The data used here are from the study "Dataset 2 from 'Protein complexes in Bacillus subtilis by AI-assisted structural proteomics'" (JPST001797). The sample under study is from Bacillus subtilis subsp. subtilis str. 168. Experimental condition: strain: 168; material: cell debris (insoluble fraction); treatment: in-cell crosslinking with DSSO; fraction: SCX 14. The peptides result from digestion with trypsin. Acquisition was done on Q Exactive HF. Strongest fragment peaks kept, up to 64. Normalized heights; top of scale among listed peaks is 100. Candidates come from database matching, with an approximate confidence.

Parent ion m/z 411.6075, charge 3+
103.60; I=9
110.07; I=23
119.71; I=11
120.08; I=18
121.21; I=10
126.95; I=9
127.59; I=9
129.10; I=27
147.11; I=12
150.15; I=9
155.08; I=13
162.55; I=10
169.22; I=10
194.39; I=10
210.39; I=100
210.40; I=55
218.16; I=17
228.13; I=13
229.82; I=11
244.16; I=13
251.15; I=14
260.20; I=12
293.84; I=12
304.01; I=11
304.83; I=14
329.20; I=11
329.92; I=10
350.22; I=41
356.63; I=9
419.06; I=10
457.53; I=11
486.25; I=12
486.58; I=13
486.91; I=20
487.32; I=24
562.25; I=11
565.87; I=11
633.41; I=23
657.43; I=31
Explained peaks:
147.11: y1
260.20: y2
487.32: y4
244.16: y4 2+
657.43: y6
251.15: b2
350.22: b3
633.41: b6
129.10: y1-H2O
110.07: imm(H)
Proposed peptide: LHVILGLVQLK
Confidence: very high
Other possibilities: none
Molecular formula: C59H105N15O13; Theoretical neutral mass: 1231.8016 Da; Organism: Bacillus subtilis; Neutral mass: 1231.801 Da